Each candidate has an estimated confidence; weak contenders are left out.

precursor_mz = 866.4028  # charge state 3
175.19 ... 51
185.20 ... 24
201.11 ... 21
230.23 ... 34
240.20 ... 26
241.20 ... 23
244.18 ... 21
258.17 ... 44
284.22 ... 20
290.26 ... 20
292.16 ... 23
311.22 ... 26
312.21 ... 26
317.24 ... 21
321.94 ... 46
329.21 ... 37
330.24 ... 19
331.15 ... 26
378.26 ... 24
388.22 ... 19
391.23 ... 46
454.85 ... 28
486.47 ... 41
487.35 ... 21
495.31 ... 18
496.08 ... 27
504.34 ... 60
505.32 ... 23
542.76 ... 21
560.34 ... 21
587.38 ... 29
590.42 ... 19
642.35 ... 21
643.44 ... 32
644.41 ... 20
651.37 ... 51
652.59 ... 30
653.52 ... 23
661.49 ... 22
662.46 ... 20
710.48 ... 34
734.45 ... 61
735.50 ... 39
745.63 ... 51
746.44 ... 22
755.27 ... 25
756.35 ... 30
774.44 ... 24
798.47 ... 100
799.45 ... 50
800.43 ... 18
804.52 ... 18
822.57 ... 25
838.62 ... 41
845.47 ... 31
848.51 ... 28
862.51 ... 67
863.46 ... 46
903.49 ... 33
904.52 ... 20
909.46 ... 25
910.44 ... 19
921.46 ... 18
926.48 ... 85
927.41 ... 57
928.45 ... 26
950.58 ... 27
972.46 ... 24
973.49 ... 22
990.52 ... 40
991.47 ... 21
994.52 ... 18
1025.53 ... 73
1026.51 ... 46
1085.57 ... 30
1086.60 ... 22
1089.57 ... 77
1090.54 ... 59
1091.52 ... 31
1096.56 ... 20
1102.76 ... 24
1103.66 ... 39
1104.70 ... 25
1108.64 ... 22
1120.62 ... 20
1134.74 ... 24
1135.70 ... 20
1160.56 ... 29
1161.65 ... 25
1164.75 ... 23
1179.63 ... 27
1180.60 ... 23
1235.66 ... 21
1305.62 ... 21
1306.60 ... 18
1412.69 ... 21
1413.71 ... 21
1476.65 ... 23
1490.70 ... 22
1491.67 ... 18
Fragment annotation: nothing assigned
Shortlist: unknown
Neutral mass: 2596.187 Da

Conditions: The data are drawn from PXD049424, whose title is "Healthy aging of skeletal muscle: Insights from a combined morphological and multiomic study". The sample was prepared from Homo sapiens. Digestion protease: trypsin. Instrument = Orbitrap Fusion Lumos; fragmentation = HCD. Expect fragment mass errors of up to 0.5 m/z.